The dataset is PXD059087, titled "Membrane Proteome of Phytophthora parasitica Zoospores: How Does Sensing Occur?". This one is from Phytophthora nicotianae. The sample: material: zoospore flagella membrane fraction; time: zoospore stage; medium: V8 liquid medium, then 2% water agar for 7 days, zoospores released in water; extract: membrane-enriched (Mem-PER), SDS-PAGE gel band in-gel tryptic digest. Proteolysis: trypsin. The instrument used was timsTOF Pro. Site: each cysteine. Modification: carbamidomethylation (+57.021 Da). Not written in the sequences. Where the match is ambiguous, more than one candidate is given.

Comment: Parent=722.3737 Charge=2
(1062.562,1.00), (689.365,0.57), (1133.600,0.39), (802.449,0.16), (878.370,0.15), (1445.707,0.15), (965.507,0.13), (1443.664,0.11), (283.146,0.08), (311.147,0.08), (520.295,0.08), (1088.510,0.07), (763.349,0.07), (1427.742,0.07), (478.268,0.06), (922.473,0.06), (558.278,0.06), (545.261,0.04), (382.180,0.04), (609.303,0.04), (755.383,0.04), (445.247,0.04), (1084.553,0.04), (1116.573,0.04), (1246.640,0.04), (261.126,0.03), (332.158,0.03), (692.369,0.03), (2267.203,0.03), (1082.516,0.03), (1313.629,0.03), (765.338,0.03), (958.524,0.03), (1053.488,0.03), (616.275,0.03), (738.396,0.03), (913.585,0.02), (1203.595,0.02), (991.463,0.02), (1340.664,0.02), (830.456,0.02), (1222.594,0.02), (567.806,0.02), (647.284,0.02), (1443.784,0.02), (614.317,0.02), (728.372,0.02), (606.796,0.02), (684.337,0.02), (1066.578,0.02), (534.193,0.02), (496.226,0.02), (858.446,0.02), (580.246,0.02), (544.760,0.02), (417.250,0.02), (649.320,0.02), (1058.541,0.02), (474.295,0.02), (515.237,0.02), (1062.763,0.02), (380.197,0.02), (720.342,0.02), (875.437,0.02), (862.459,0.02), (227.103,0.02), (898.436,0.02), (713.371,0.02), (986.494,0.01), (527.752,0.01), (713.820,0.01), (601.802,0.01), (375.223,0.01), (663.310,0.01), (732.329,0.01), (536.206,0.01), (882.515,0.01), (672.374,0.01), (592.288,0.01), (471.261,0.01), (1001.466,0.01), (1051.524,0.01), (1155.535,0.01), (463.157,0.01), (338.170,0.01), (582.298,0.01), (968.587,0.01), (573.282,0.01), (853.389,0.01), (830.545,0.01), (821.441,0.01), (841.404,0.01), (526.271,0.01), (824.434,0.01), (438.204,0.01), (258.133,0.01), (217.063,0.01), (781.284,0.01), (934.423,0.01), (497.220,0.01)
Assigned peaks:
  478.268 y4
  689.365 y6
  802.449 y7
  965.507 y8
  1062.562 y9
  1133.600 y10
  382.180 b3
  755.383 b6
  1116.573 b10-H2O
  283.146 a2
  713.371 prec-H2O++
  261.126 int. PY
  380.197 int. PNPA
  445.247 int. APYI
  471.261 int. PYIP
Putative IDs: {"FYAPYIPNPAYK": "firm, 99%"}
PTMs: none
Precursor error: +6.5 ppm
Matched intensity: 53%
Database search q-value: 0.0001
Looks chimeric with: EPEPIDFDYYR, 2+, precursor 722.33. Ions: b2 227.103, y4 616.275, y5 763.349, y6 878.370, y8 1088.510